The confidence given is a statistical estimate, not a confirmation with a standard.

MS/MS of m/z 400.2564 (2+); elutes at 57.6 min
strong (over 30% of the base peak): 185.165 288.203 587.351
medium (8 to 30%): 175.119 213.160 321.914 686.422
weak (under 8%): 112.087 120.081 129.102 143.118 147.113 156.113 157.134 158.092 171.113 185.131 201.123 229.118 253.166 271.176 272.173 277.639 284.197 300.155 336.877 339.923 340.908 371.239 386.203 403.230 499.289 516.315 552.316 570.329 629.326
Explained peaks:
m/z 175.119: y1 +R
m/z 288.203: y2 +L
m/z 403.230: y3 +D
m/z 516.315: y4 +L
m/z 587.351: y5 +A
m/z 686.422: y6 +V
m/z 213.160: b2 +IV
m/z 284.197: b3 +A
m/z 158.092: y1-NH3
m/z 271.176: y2-NH3
m/z 386.203: y3-NH3
m/z 499.289: y4-NH3
m/z 570.329: y5-NH3
m/z 185.165: a2
m/z 143.118: int(VA-CO)
m/z 171.113: int(VA)
m/z 201.123: int(LD-CO)
m/z 229.118: int(LD)
m/z 300.155: int(ALD)
m/z 112.087: immonium R-NH3
Assignment: IVALDLR - confident
Monoisotopic mass: 798.4963 Da
Precursor mass error: +2.4 ppm
Backbone bonds with an ion: 6 of 6
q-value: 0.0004
Protein's organism: Homo sapiens
Measured neutral mass: 798.498 Da
Order taken from the database: none

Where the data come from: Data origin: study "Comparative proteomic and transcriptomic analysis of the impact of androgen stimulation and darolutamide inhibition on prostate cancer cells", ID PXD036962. Biological source: Homo sapiens. Sample conditions: strain: VCaP; material: prostate cancer cell line. For digestion, trypsin was used. Mass spectrometer Q Exactive Plus, fragmentation HCD.